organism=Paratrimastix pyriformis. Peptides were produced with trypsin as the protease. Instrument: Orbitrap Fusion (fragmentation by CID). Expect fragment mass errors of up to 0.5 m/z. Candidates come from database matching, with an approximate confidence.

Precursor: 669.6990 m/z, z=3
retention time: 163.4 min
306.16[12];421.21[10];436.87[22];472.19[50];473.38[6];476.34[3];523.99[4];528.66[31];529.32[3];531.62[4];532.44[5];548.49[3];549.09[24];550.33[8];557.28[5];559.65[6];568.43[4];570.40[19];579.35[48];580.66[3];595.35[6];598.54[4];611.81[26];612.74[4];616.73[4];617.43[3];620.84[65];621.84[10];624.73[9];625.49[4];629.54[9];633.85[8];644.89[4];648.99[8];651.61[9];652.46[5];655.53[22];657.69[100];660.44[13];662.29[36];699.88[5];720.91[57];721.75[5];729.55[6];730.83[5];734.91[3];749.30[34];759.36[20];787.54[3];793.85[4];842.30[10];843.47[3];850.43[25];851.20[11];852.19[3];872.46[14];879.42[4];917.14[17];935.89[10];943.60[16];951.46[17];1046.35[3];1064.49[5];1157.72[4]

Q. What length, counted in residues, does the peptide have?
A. 16 amino acid residues.

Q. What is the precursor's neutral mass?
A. Computed: 2006.075 Da. Method: (m/z − 1.00728) × 3.

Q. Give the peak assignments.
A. 306.16 -> y2; 421.21 -> y3; 662.29 -> y5; 749.30 -> y6; 850.43 -> y7; 951.46 -> y8; 476.34 -> y8^2; 1064.49 -> y9; 568.43 -> y10^2; 624.73 -> y11^2; 660.44 -> b4; 759.36 -> b5; 872.46 -> b6; 436.87 -> b6^2; 943.60 -> b7; 528.66 -> b8^2; 1157.72 -> b9; 579.35 -> b9^2; 917.14 -> b15^2; 570.40 -> b9-18^2; 620.84 -> b10-18^2; 720.91 -> b12-18^2

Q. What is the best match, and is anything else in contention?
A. (tmt)-EVMAVLALTTSLQDMR 99%

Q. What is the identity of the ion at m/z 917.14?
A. m/z 917.14 corresponds to b15^2, i.e. the first 15 residues (EVMAVLALTTSLQDM), charge 2+.